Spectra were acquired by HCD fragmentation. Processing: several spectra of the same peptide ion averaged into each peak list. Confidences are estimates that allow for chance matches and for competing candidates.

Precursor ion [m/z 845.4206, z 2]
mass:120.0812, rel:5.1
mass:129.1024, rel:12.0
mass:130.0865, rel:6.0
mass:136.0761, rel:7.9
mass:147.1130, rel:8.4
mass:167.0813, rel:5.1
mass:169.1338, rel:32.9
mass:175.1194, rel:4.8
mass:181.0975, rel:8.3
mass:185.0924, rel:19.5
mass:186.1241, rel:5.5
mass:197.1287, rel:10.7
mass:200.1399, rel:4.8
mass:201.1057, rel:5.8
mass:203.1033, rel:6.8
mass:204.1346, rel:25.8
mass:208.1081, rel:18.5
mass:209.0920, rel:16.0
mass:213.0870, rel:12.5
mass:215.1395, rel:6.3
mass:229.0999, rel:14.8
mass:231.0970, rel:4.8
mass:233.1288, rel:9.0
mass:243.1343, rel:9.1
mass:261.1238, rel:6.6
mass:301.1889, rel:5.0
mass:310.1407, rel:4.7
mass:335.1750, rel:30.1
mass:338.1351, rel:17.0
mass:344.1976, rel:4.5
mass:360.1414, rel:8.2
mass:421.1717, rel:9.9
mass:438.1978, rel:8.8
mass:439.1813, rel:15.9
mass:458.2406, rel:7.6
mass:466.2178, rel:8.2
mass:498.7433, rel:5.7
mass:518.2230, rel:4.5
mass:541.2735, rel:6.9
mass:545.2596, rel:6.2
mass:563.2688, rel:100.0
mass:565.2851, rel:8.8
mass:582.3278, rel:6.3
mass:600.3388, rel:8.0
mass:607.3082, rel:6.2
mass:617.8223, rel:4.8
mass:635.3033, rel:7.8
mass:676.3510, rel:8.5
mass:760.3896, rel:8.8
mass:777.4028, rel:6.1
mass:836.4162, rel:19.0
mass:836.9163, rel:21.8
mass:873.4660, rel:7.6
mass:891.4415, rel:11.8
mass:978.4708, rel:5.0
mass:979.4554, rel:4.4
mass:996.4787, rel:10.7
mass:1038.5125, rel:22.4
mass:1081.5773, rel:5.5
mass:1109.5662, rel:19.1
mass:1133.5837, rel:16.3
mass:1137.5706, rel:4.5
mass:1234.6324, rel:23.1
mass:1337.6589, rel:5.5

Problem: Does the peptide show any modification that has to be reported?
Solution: None to report.

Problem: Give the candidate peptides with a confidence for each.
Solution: QPETPVFNTLPMMGK (0.99)

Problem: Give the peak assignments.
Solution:
563.2688 y5
169.1338 int. PV-CO
335.1750 y3
204.1346 y2
1234.6324 y11
1038.5125 y9
836.9163 parent-NH3++
1109.5662 b10-H2O
836.4162 parent-H2O++
208.1081 b2-H2O
338.1351 b3-NH3
209.0920 b2-NH3
439.1813 b4-NH3
229.0999 int. PM
213.0870 int. ET-H2O
129.1024 y1-H2O
891.4415 y8
996.4787 b9-H2O
197.1287 int. PV
438.1978 b4-H2O
676.3510 y6
147.1130 y1
360.1414 int. PMM
466.2178 y4
635.3033 b6-NH3
458.2406 int. PVFN
203.1033 int. ET-CO
215.1395 int. TL
777.4028 y7
130.0865 y1-NH3
201.1057 int. PM-CO
186.1241 y2-H2O
1337.6589 b12-H2O
120.0812 Imm-F
231.0970 int. ET
617.8223 y11++
1137.5706 y10
344.1976 int. PVF

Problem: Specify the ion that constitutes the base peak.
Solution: At m/z 563.2688: y5, corresponding to the last 5 residues (PMMGK), charge 1+.